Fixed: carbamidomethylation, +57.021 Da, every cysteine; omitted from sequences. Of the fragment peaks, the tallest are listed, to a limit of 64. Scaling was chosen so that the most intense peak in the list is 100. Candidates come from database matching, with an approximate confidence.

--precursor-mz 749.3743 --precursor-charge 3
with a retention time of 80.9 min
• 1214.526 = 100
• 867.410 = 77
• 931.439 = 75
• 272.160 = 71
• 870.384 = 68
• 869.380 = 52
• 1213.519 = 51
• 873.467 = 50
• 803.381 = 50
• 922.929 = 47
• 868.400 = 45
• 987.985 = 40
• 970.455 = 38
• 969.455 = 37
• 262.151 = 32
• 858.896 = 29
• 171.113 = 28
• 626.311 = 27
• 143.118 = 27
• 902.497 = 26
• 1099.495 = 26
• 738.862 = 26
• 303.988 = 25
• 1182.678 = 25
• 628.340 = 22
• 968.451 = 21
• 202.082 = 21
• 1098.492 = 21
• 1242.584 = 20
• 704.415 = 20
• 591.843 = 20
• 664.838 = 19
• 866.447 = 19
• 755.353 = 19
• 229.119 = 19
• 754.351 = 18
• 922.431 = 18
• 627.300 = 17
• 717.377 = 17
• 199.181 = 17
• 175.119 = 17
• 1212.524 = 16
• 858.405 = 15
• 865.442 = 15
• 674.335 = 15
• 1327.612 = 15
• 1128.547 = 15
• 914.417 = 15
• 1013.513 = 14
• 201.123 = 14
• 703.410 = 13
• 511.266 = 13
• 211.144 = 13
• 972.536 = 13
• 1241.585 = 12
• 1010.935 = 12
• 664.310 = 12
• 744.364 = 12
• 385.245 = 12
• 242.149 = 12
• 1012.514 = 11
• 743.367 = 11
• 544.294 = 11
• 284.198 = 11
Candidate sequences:
1. TGLLQQEEMEAQLRDLESR - 0.99
Modifications: none; Elemental formula: C92H156N28O35S; Precursor mass error: +0.1 ppm; Matched intensity: 33%; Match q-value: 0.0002; Protein match: Sad1 and UNC84 domain containing 2 (SUN2, F6PTU3); Protein positions: 581-599; Observed mass: 2245.101 Da; Order taken from the database: T1-L3, M9-E10, A11-E17
Peak labels: y(1) at 175.119, y(2) at 262.151, b(3) at 272.160, int. GLL at 284.198, b(4) at 385.245, y(9)++ at 544.294, y(11)++ at 674.335, y(12)++ at 738.862, parent-H2O+++ at 743.367, y(13)++ at 803.381, y(14)-H2O++ at 858.405, y(14)-NH3++ at 858.896, y(14)++ at 867.410, y(15)-H2O++ at 922.431, y(15)-NH3++ at 922.929, y(15)++ at 931.439, y(16)++ at 987.985

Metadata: Origin (species): Bos taurus. Recorded for this sample: material: testes parenchyma. Enzyme: trypsin. Mass spectrometer Q Exactive, fragmentation HCD.